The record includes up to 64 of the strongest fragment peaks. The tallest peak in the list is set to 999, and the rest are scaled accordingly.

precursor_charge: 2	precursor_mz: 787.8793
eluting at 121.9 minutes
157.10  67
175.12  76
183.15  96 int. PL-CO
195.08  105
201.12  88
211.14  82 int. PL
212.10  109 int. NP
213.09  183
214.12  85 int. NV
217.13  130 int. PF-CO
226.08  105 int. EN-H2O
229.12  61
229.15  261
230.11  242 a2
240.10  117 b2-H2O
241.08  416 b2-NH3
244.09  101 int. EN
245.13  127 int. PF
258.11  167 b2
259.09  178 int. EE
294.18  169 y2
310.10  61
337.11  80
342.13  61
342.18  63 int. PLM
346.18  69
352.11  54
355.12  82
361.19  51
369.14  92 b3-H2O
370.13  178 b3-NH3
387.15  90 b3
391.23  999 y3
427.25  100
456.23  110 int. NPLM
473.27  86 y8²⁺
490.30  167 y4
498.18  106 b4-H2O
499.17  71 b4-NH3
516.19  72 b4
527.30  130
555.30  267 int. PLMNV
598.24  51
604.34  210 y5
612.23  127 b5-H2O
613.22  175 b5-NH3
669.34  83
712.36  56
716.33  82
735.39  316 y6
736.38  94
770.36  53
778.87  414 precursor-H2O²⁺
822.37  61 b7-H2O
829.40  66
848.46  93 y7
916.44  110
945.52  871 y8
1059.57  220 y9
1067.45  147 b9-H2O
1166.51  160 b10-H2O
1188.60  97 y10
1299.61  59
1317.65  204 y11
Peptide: QEEENPLMNVPFK (99%)
PTMs: none | Elemental formula: C69H107N17O23S | Calculated monoisotopic mass: 1573.7446 Da | Precursor mass error: -0.4 ppm | Intensity explained: 78% | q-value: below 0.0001 | Source protein: Methyltransferase domain-containing protein (aq_1457, O67440) | Protein positions: 193-205 | Neutral mass: 1573.744 Da | Residues the ladder does not order: Q1-E2, F12-K13

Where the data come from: The specimen is from Aquifex aeolicus. The sample: strain: VF5; material: cells; medium: SME mineral medium with thiosulfate under H2/CO2; time: late exponential phase; extract: total protein extract (5% SDS), S-Trap digestion. Proteolysis was carried out with trypsin. Mass spectrometer: Q Exactive. Fragmentation method: HCD.